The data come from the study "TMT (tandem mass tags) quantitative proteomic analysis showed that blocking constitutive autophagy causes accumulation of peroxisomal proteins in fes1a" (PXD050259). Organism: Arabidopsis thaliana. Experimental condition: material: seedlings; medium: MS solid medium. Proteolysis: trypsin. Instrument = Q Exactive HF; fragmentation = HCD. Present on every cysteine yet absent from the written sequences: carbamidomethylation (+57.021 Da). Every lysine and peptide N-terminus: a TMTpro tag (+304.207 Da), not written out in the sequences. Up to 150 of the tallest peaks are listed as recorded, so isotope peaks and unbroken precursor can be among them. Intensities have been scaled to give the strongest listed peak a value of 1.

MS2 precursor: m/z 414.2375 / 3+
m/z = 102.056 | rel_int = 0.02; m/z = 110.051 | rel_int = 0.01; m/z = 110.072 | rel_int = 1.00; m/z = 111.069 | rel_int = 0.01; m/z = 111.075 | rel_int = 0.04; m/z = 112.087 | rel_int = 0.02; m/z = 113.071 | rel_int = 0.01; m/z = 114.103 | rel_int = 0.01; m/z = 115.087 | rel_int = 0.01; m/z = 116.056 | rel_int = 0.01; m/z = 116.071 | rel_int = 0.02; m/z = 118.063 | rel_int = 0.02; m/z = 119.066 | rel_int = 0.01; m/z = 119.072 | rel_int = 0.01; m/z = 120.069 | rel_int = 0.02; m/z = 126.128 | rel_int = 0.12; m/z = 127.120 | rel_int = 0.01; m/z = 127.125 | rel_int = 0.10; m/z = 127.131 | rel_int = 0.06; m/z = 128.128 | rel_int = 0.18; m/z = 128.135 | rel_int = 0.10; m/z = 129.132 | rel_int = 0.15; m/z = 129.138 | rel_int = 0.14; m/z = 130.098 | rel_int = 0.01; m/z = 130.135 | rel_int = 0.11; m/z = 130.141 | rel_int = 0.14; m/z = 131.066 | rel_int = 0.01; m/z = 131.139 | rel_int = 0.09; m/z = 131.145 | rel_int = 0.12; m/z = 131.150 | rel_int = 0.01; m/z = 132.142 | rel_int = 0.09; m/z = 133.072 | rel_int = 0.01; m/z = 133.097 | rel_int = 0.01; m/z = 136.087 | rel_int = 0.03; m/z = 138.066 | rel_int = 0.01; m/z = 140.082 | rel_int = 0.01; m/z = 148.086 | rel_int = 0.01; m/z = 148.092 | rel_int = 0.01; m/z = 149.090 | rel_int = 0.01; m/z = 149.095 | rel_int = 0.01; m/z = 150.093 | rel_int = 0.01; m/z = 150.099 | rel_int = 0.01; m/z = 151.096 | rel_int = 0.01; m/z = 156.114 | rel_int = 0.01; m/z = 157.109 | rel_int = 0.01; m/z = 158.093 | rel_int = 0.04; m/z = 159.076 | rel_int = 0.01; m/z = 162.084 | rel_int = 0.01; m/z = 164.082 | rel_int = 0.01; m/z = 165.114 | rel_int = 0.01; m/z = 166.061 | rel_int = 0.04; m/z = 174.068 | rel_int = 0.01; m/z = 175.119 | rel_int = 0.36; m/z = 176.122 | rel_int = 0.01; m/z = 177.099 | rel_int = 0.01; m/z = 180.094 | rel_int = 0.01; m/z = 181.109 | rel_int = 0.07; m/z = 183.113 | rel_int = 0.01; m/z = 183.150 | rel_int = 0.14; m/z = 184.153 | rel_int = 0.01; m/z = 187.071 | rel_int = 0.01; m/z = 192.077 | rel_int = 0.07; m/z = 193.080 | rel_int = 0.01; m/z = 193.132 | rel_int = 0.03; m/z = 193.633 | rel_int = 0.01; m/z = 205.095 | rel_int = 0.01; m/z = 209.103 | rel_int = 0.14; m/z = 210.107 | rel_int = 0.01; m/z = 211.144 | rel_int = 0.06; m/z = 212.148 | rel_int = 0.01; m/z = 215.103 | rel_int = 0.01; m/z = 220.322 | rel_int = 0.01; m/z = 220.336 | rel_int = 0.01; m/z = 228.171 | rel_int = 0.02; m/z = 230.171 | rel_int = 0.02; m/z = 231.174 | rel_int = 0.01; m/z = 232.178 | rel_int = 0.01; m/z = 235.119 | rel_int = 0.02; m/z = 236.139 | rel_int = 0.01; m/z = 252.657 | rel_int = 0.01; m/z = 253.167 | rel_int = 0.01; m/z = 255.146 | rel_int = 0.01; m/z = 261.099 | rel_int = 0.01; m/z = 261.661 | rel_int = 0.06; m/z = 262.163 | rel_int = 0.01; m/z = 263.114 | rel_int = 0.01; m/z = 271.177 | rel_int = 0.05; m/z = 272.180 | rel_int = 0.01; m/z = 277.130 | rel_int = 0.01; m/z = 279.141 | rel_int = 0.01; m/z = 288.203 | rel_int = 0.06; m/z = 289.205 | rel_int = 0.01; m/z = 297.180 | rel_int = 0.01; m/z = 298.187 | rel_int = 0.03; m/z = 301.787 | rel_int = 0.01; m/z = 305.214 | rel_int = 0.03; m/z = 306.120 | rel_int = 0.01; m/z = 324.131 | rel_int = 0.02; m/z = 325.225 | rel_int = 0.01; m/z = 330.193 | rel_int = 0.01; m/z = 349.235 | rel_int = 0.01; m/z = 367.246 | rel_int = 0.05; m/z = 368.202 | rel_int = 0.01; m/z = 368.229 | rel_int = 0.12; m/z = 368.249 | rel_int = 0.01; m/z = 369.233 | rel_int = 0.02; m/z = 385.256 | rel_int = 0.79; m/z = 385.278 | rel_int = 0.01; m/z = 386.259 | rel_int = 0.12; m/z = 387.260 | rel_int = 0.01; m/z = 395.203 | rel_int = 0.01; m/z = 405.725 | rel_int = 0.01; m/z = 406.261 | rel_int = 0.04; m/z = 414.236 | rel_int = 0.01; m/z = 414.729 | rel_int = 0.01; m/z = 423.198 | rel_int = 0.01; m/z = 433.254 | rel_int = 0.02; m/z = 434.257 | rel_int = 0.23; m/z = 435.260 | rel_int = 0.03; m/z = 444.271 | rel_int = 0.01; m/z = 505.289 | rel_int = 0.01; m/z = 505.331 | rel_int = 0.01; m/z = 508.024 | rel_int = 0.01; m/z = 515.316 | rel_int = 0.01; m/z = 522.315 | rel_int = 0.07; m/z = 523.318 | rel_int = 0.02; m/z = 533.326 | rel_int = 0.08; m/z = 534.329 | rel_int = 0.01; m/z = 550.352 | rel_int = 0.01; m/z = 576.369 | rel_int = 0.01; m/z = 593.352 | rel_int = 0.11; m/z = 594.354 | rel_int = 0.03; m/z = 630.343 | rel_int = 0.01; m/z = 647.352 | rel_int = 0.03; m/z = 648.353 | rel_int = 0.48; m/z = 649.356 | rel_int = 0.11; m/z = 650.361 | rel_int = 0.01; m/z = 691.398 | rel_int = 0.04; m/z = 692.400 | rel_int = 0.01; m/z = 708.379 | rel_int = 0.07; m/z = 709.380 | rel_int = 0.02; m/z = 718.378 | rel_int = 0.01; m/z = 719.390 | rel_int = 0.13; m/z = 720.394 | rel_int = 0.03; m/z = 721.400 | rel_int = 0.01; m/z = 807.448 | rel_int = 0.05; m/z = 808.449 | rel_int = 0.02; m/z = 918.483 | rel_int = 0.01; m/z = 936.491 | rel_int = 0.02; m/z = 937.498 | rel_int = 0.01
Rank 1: EVDAHPIR (0.60); or EVDAHPLR (0.35)
I/L variants: identical fragment masses.
Observed mass: 1239.691 Da
Ion assignments (first sequence): 175.119 y1; 288.203 y2; 385.256 y3; 193.132 y3++; 522.315 y4; 261.661 y4++; 593.352 y5; 297.180 y5++; 708.379 y6; 807.448 y7; 434.257 b1; 533.326 b2; 648.353 b3; 719.390 b4; 157.109 y1-H2O; 158.093 y1-NH3; 271.177 y2-NH3; 367.246 y3-H2O; 368.229 y3-NH3; 505.289 y4-NH3; 515.316 b2-H2O; 630.343 b3-H2O; 406.261 a1; 505.331 a2; 691.398 a4; 414.236 parent+++; 159.076 internal-DA-CO; 181.109 internal-AH-CO; 183.150 internal-PI-CO; 187.071 internal-DA; 209.103 internal-AH; 211.144 internal-PI; 215.103 internal-VD; 235.119 internal-HP; 324.131 internal-DAH; 423.198 internal-VDAH; 102.056 imm E; 110.072 imm H; 112.087 imm R-NH3; 305.214 whole tag; 126.128 tag reporter; 127.120 tag reporter; 127.125 tag reporter; 127.131 tag reporter; 128.128 tag reporter; 128.135 tag reporter; 129.132 tag reporter; 129.138 tag reporter; 130.135 tag reporter; 130.141 tag reporter; 131.139 tag reporter; 131.145 tag reporter; 131.150 tag reporter; 132.142 tag reporter; 111.075 imm H isotope; 176.122 y1 isotope; 184.153 internal-PI-CO isotope; 193.633 y3++ isotope; 210.107 internal-AH isotope; 212.148 internal-PI isotope; 262.163 y4++ isotope; 272.180 y2-NH3 isotope; 289.205 y2 isotope; 368.249 y3-H2O isotope; 369.233 y3-NH3 isotope; 386.259 y3 isotope; 387.260 y3 2nd isotope; 435.260 b1 isotope; 523.318 y4 isotope; 534.329 b2 isotope; 594.354 y5 isotope; 649.356 b3 isotope; 650.361 b3 2nd isotope; 692.400 a4 isotope; 709.380 y6 isotope; 720.394 b4 isotope; 721.400 b4 2nd isotope; 808.449 y7 isotope